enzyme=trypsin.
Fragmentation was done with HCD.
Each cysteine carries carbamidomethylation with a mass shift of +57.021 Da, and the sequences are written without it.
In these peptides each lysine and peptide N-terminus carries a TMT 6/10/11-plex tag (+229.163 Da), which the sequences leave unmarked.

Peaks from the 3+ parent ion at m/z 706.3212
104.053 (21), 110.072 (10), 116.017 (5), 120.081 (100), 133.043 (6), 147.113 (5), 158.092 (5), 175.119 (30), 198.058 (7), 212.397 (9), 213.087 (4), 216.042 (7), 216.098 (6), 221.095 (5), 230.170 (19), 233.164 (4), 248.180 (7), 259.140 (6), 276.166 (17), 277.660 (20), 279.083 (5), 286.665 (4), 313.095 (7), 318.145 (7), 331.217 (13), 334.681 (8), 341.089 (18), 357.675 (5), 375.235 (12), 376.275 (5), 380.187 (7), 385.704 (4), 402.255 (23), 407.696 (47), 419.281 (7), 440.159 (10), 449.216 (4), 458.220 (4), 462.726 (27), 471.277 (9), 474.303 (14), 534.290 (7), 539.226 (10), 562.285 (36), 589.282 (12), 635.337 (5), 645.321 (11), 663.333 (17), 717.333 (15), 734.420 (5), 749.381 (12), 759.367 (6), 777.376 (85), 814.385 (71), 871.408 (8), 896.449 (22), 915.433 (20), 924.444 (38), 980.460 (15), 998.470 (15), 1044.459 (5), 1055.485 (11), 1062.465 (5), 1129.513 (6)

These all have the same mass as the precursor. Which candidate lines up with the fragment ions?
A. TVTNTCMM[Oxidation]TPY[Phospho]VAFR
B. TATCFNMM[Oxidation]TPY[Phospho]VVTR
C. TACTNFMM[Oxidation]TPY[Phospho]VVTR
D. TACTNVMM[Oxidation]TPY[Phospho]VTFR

Pick C, TACTNFMM[Oxidation]TPY[Phospho]VVTR. Matched ions (b and y): 2 for A, 15 for B, 17 for C and 6 for D.

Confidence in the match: 99%
Fragment matches:
  175.119 y1
  276.166 y2
  375.235 y3
  474.303 y4
  717.333 y5
  814.385 y6
  407.696 y6(2+)
  915.433 y7
  458.220 y7(2+)
  1062.465 y8
  331.217 b1
  402.255 b2
  562.285 b3
  663.333 b4
  777.376 b5
  924.444 b6
  1055.485 b7
  158.092 y1-17
  259.140 y2-17
  449.216 y7-18(2+)
  998.470 y8-64
  1044.459 y8-18
  1129.513 y9-64
  645.321 b4-18
  759.367 b5-18
  534.290 a3
  635.337 a4
  749.381 a5
  896.449 a6
  216.098 internal TN
  279.083 internal MM[Oxidation]
  313.095 internal PY[Phospho]-28
  341.089 internal PY[Phospho]
  440.159 internal PY[Phospho]V
  539.226 internal PY[Phospho]VV
  104.053 imm. M
  120.081 imm. F
  133.043 imm. C(cam)
  216.042 imm. Y(ph)
  230.170 tag ion